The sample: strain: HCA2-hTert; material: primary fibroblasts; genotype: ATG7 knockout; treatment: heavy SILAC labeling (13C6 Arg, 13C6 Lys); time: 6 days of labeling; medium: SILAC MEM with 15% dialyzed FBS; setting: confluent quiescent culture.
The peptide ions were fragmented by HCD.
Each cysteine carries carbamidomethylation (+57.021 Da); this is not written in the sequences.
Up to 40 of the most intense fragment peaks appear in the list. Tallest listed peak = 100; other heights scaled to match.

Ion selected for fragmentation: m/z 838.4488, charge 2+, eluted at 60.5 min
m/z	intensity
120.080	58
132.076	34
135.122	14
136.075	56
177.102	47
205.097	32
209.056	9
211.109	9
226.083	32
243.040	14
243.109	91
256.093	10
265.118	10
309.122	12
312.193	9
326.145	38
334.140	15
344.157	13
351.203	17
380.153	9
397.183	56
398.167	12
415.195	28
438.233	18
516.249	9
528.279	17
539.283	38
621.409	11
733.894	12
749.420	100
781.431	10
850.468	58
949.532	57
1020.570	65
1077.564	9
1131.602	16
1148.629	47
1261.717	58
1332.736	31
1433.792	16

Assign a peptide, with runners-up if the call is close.
NQTALQAVTPITSFGK
Est. probability: 0.99
Competing matches: none

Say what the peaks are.
351.203: y3
438.233: y4
539.283: y5
749.420: y7
850.468: y8
949.532: y9
1020.570: y10
1148.629: y11
1261.717: y12
1332.736: y13
1433.792: y14
781.431: y15 2+
243.109: b2
344.157: b3
415.195: b4
528.279: b5
1131.602: y11-NH3
226.083: b2-NH3
326.145: b3-H2O
397.183: b4-H2O
398.167: b4-NH3
177.102: int FG-CO
205.097: int FG
312.193: int TPI
120.080: F immonium

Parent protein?
DCC-interacting protein 13-beta (APPL2, Q8NEU8), residues 391 to 406.